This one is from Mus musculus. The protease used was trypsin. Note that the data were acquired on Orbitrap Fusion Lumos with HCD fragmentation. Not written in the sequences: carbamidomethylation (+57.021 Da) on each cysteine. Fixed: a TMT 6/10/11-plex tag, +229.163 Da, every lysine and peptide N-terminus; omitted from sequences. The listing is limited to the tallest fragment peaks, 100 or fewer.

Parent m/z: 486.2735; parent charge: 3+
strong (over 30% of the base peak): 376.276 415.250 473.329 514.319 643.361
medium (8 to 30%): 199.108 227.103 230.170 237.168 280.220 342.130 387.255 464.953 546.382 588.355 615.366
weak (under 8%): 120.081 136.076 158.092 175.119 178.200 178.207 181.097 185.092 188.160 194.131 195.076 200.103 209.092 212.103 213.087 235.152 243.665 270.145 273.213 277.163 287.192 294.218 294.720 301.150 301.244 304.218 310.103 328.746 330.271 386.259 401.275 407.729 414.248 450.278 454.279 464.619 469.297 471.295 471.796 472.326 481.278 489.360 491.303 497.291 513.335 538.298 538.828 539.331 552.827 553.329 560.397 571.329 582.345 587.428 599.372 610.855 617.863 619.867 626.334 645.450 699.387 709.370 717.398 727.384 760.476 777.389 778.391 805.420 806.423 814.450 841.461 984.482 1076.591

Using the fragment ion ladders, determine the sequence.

At charge 3+, a precursor m/z of 486.2735 gives a neutral mass of 1455.799 Da.

y ions read from the C-terminal end; the starting point is water plus a proton (19.018):
y1 376.276: +357.258 = K(+229.16)
y2 473.329: +97.053 = P
y3 588.355: +115.026 = D
y4 717.398: +129.043 = E
y5 814.450: +97.052 = P
Subtract the last y ion from the whole peptide (MH+): 642.36 = a stretch that the mass alone does not identify

The b series is read from the N-terminus and starts from a proton (1.007):
b1 287.192: +286.185 = G with the terminal +229.16
b2 415.250: +128.058 = Q
b3 514.319: +99.069 = V
b4 643.361: +129.042 = E
b? 984.482: +341.121 = a stretch that the mass alone does not identify
Delta (MH+ - H2O - last b): 454.31 = a gap (could be K(+229.16) + P, in either order)

Match = GQVEPEDPK, mass (calc.) = 1455.798 Da.

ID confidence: 0.99
Fragment assignments: 185.09 internal DP-CO | 199.11 internal EP-CO | 209.09 internal EP-H2O | 213.09 internal DP | 227.10 internal EP | 230.17 intact tag | 237.17 y2^2 | 287.19 b1 | 342.13 internal PED | 376.28 y1 | 387.26 a2 | 407.73 y5^2 | 415.25 b2 | 473.33 y2 | 497.29 b3-NH3 | 514.32 b3 | 571.33 y3-NH3 | 588.36 y3 | 615.37 a4 | 626.33 b4-NH3 | 643.36 b4 | 699.39 y4-H2O | 717.40 y4 | 814.45 y5 | 984.48 b7